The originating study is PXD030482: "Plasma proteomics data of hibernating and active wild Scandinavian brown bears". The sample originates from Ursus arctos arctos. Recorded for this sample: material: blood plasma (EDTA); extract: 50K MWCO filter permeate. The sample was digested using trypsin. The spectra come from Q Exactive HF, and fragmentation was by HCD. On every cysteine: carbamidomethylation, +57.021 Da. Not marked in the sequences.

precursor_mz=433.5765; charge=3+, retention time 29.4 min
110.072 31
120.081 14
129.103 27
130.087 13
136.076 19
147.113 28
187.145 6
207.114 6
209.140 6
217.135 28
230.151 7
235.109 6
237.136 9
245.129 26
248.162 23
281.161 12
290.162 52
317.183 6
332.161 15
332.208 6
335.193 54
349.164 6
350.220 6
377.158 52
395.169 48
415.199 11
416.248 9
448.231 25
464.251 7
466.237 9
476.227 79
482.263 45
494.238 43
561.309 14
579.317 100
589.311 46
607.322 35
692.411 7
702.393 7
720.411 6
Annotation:
147.113,y1 +K
248.162,y2 +T
335.193,y3 +S
482.263,y4 +F
579.317,y5 +P
290.162,y5++
395.169,b3 +EQH
494.238,b4 +V
607.322,b5 +L
720.411,b6 +L
129.103,y1-H2O
130.087,y1-NH3
230.151,y2-H2O
317.183,y3-H2O
464.251,y4-H2O
561.309,y5-H2O
377.158,b3-H2O
476.227,b4-H2O
589.311,b5-H2O
702.393,b6-H2O
692.411,a6
207.114,int. FS-CO
209.140,int. HV-CO
217.135,int. PF-CO
235.109,int. FS
237.136,int. HV
245.129,int. PF
332.161,int. PFS
350.220,int. HVL
110.072,imm(H)
120.081,imm(F)
Shortlist:
1. EQHVLLPFSTK	0.99
Molecular formula: C60H95N15O17
Monoisotopic mass: 1297.7030 Da
Precursor error: +3.6 ppm
Backbone bonds with an ion: 8 of 10
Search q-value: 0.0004
Order not fixed by the main ion series: E1-H3